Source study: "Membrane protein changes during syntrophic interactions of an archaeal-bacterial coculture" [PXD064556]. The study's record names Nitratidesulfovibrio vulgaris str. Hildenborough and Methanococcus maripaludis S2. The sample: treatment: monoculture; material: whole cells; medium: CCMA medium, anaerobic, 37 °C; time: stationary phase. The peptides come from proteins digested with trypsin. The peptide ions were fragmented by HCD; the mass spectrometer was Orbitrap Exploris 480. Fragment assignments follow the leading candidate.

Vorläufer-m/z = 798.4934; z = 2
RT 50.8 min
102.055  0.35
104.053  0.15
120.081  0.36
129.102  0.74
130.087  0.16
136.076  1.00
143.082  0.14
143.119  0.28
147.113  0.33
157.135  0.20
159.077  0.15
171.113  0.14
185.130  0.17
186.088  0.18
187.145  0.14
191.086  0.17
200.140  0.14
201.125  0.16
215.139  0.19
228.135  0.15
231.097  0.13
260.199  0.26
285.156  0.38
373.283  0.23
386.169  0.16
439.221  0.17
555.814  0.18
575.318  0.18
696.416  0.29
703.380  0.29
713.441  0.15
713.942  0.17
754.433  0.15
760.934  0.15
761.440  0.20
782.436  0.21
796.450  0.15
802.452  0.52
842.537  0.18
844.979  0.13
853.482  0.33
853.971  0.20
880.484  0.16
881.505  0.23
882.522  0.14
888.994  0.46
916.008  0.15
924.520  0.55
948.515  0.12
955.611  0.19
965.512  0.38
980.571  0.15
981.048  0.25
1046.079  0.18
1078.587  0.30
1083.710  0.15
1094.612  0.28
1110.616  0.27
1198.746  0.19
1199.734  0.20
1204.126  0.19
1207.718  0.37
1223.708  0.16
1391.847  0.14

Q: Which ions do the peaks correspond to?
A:
- Imm-E, 102.055
- y1-18, 129.102
- y1-17, 130.087
- a2, 143.119
- y1, 147.113
- b2, 171.113
- y2, 260.199
- b3, 285.156
- y3, 373.283
- b10^2, 555.814
- y12^2, 713.441
- y12^2 13C, 713.942
- y7, 842.537
- y8, 955.611
- y9, 1083.710
- b10, 1110.616
- y10, 1198.746
- b11, 1223.708

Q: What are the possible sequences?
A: GINLDKLINEILLK
Reliability: confident
Lower-ranked matches: none found
Probable second peptide in the scan: DKALFQVYIGTESMSDDELAANAEAILNVVSKKYEK (5+, m/z 798.81): y3 439.221, b5 575.318, b6 703.380, b7 802.452, b8 965.512